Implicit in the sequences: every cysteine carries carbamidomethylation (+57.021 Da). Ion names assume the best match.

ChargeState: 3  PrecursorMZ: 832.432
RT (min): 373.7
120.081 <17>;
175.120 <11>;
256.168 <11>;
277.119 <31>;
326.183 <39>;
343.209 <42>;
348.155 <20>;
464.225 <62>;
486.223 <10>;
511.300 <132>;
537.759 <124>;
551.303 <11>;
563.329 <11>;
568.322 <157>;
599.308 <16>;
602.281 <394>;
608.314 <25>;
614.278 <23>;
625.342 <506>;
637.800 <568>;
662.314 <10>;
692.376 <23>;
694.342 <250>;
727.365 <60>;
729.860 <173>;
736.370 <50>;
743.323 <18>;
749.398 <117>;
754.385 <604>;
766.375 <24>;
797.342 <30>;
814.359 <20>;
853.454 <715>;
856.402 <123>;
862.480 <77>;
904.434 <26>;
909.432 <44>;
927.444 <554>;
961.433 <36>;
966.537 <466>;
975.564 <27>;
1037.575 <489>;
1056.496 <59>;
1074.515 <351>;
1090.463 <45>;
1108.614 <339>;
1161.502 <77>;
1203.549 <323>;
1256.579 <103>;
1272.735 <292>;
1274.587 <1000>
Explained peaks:
- y1, 175.120
- y3, 343.209
- y5, 511.300
- y6, 568.322
- y7, 625.342
- y8, 754.385
- y9, 853.454
- y10, 966.537
- y11, 1037.575
- y12, 1108.614
- b6, 599.308
- b7, 727.365
- b8, 856.402
- b9, 927.444
- b10, 1074.515
- b11, 1203.549
- b12, 1274.587
- y3-NH3, 326.183
- y7-NH3, 608.314
- y8-H2O, 736.370
- b9-H2O, 909.432
- b10-H2O, 1056.496
- b12-H2O, 1256.579
- int(ALA), 256.168
- int(FE), 277.119
- int(EAF), 348.155
- int(PDTTA), 486.223
- int(PDTTAQ), 614.278
- imm. F, 120.081
Interpretation: LPDTTAQEAFEALAALVEGGPAPAR, probability 70%; PLDTTAQEAFEALAALVEGGPAPAR, probability 25%

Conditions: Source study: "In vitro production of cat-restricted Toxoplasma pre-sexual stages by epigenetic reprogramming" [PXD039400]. Species listed for the study: Homo sapiens and Toxoplasma gondii RH. The sample: strain: RH AP2XII-1 mAID / AP2XI-2 mAID; material: infected human foreskin fibroblast cells; genotype: AP2XII-1 and AP2XI-2 conditional double knockdown (auxin-inducible degron); treatment: indole-3-acetic acid (AP2 depletion); time: 48 h; medium: DMEM with 10% fetal bovine serum. Proteins were proteolysed with trypsin. Acquisition was done on Q Exactive HF.